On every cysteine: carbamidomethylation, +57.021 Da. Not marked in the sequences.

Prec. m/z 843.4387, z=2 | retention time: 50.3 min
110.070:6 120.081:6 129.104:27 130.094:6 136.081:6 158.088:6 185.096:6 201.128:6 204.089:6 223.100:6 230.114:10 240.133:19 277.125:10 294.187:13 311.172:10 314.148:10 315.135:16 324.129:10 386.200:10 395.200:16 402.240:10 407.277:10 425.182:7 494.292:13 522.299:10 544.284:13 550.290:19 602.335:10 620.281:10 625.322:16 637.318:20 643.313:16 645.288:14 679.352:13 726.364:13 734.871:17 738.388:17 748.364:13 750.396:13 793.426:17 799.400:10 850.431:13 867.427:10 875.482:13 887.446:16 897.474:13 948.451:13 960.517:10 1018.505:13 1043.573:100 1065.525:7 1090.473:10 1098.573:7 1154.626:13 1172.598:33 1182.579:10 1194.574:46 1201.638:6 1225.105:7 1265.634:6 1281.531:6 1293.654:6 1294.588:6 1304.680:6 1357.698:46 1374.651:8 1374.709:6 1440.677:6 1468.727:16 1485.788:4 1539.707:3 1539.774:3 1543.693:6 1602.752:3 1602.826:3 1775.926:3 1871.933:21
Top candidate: VTQGQEPAHLMSLFK
Confidence in the match: 0.99
Other contenders: none found
Modified residues: none
Elemental formula: C75H120N20O22S
Calculated monoisotopic mass: 1684.8607 Da
Mass error: +1.3 ppm
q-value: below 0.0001
Residues whose order the peaks leave open: V1-Q3, P7-A8, L10-M11, S12-L13
What each peak is:
1043.573: y9+
1357.698: y12+
1172.598: y10+
129.104: y1-H2O+
637.318: int PAHLMS
734.871: y13-NH3++
643.313: b6+
1468.727: y13-NH3+
294.187: y2+
875.482: y7+
494.292: y4+
679.352: y12++
948.451: b9+
522.299: y9++
311.172: b3-H2O+
314.148: int QGQ
386.200: b4+
110.070: immonium H
120.081: immonium F
1374.709: b13-H2O+
1539.774: b14+

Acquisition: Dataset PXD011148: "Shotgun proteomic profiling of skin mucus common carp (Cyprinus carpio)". The sample under study is from Cyprinus carpio. Sample conditions: material: skin mucus; treatment: non-exposed control; group: non-exposed control. Digestion: trypsin. The instrument in this experiment was TripleTOF 5600.